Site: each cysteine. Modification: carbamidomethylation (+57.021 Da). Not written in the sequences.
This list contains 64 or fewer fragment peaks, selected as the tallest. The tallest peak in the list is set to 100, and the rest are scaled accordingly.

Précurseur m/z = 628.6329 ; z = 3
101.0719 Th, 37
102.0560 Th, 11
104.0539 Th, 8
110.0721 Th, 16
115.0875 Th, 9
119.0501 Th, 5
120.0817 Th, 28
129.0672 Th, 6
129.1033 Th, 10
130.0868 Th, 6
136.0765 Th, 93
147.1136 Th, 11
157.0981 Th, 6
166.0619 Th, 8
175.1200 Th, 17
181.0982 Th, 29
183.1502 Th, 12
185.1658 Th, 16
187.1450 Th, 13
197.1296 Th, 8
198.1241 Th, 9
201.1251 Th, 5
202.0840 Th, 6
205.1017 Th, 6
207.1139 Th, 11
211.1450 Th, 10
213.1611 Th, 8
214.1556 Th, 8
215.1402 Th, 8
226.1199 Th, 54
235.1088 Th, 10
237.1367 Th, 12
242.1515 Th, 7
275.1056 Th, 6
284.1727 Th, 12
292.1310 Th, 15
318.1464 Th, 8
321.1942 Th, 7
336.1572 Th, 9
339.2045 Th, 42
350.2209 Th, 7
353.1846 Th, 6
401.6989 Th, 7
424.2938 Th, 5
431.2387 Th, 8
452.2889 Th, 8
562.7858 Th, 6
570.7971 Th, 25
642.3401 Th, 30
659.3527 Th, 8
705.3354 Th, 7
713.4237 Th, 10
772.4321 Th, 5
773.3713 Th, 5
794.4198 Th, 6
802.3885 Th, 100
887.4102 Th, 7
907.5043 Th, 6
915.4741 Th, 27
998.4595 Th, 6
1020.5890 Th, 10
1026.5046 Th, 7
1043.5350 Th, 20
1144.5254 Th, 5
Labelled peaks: y1 +K (147.1136), y2 +H (284.1727), y3 +F (431.2387), y5 +PN (642.3401), y6 +M (773.3713), y7 +N (887.4102), y9 +EQ (1144.5254), b2 +YQ (292.1310), y1-H2O (129.1033), y1-NH3 (130.0868), y8-NH3 (998.4595), b2-NH3 (275.1056), int(SFT-H2O) (318.1464), int(SFT) (336.1572), immonium Q (101.0719), immonium E (102.0560), immonium M (104.0539), immonium H (110.0721), immonium F (120.0817), immonium Y (136.0765)
Best hit: YQSFTIEQNMPNFHK (confidence 99%)
Mods: none
Chemical formula: C85H122N22O25S
Theoretical neutral mass: 1882.8672 Da
Mass error: +5.1 ppm
Share of listed intensity explained: 35%
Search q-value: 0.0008
From protein: Large ribosomal subunit protein mL50 (CAALFM_C112280CA, Q5A3N5)
Residues: 68-82
Likely interfering peptide: LPQLPQSWER (2+), giving y1 (175.1200), b2 (211.1450), b3 (339.2045), b4 (452.2889), y5 (705.3354), y6 (802.3885), y7 (915.4741), y8 (1043.5350)

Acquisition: The origin of the sample is Candida albicans. Conditions of this sample: material: isolated mitochondria; extract: FASP trypsin digest. Proteins were cut into peptides with trypsin. Tandem mass spectra were obtained on LTQ Orbitrap Elite by means of HCD fragmentation.